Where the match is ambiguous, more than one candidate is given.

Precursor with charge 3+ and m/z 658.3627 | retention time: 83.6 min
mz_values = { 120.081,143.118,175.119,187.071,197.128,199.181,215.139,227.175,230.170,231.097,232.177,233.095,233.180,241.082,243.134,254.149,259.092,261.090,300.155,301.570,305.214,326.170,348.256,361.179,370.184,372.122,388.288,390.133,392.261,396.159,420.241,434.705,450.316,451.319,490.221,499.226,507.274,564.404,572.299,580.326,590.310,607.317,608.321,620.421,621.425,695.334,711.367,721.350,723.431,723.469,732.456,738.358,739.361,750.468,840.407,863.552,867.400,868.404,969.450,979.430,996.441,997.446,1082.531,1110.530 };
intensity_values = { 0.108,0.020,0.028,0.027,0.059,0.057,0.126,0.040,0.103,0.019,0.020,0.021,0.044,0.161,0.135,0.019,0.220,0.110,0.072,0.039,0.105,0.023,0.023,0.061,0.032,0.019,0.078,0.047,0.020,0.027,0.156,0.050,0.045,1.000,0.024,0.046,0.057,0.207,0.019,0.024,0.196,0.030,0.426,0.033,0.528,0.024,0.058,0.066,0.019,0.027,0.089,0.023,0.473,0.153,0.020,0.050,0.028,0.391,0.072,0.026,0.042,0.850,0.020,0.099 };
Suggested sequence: [TMTpro]-DSTMEEILEGLK[TMTpro]
ID confidence: confident
Modified residues: a TMTpro tag on the N-terminus and a TMTpro tag on K12
Molecular formula: C73[13C]14H147N15[15N]4O29S
Calculated mass: 1972.0684 Da
Bond coverage: 11 of 11
Measured neutral mass: 1972.066 Da
Annotated peaks:
- y(1), 451.319
- b(6), 997.446
- y(3), 621.425
- b(4), 739.361
- b(3), 608.321
- b(5), 868.404
- int(EE), 259.092
- y(2), 564.404
- b(3)-H2O, 590.310
- int(EE-H2O), 241.082
- b(1), 420.241
- y(4), 750.468
- int(EI), 243.134
- int(EI-CO), 215.139
- int(ME), 261.090
- tag ion, 305.214
- b(7), 1110.530
- y(4)-H2O, 732.456
- a(6), 969.450
- int(LEG), 300.155
- b(4)-H2O, 721.350
- a(4), 711.367
- int(IL-CO), 199.181
- b(2), 507.274
- y(5), 863.552
- int(MEE), 390.133
- int(IL), 227.175
- int(EG), 187.071
- b(6)-H2O, 979.430
- a(3), 580.326
- int(TM), 233.095
- a(7), 1082.531
- a(5), 840.407
- int(EE-CO), 231.097
- int(MEE-H2O), 372.122

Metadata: The sample under study is from Rattus norvegicus. Conditions of this sample: material: whole brain. The peptides come from proteins digested with trypsin. Acquired on Orbitrap Fusion with HCD.